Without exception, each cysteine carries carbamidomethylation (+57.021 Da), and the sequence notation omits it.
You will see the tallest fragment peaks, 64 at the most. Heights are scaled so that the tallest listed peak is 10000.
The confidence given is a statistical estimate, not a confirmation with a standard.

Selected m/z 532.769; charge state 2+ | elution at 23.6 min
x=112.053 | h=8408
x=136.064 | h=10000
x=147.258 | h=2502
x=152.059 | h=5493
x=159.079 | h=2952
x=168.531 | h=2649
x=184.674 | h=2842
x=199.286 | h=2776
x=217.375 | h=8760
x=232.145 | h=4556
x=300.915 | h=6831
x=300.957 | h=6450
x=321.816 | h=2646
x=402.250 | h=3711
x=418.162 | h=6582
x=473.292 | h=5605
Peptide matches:
* GTGTGM(+15.99)AAAVGR (90%)
PTMs: oxidation on M6
Formula: C41H73N15O16S
Intensity explained: 20%
Cleavages seen: 4 of 11
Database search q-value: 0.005
From protein: MFS transporter (niaP, A0A1D2KWC9)
Position in protein: 343-354
Measured neutral mass: 1063.523 Da
Order taken from the database: G1-T2, G3-A7, A9-V10, G11-R12
Fragment matches:
x=112.053 | h=8408 | ion=unknown
x=136.064 | h=10000 | ion=unknown
x=147.258 | h=2502 | ion=unknown
x=152.059 | h=5493 | ion=unknown
x=159.079 | h=2952 | ion=b_2
x=168.531 | h=2649 | ion=unknown
x=184.674 | h=2842 | ion=unknown
x=199.286 | h=2776 | ion=unknown
x=217.375 | h=8760 | ion=unknown
x=232.145 | h=4556 | ion=y_2
x=300.915 | h=6831 | ion=unknown
x=300.957 | h=6450 | ion=unknown
x=321.816 | h=2646 | ion=unknown
x=402.250 | h=3711 | ion=y_4
x=418.162 | h=6582 | ion=unknown
x=473.292 | h=5605 | ion=y_5

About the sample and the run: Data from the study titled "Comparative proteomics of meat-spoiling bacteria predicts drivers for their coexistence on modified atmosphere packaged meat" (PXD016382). Recorded for this sample: material: bacterial cells; medium: meat simulation medium; time: exponential growth phase. Proteolytic enzyme: trypsin. Acquisition details: instrument Q Exactive HF-X, fragmentation HCD.